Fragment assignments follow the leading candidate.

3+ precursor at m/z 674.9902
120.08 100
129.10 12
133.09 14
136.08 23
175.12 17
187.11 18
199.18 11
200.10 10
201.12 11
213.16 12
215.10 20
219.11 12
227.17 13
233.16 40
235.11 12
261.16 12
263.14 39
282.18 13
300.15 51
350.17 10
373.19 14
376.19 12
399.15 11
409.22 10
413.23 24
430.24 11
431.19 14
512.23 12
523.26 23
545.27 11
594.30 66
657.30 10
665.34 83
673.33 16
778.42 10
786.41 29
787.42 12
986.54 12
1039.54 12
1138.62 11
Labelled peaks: {"120.08": "F immonium", "665.34": "y6", "594.30": "y5", "300.15": "b3", "523.26": "y4", "175.12": "y1", "227.17": "int. LL", "235.11": "int. FS", "199.18": "int. LL-CO", "409.22": "y3", "778.42": "y7"}
Top candidate: ADLLLC[+57.0215]ESGGDNLAANFSR (fairly confident, 90%)
Mods: carbamidomethylation on C6 | Elemental formula: C84H135N25O31S | Theoretical neutral mass: 2021.9477 Da | Precursor error: +0.6 ppm | Matched intensity: 46% | Backbone bonds with an ion: 7 of 18 | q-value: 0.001 | Precursor neutral mass: 2021.949 Da | Order not fixed by the main ion series: A1-L3, L4-N12, F17-S18
Likely co-fragmented peptide: DVFSIIQDTPGR (2+), giving b2 215.10, y4 430.24, y5 545.27, y6 673.33, y7 786.41

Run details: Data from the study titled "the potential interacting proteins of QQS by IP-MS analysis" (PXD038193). Biological source: Arabidopsis thaliana. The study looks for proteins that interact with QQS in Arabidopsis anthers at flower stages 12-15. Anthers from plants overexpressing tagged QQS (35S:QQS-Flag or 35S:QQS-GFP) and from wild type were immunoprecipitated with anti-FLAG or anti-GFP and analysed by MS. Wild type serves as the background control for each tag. The sample: material: anthers; time: flower stage 12-15; genotype: QQS overexpression (35S:QQS-GFP); extract: anti-GFP immunoprecipitation. The peptides come from proteins digested with trypsin. Instrument used: LTQ. Fragmentation used: HCD.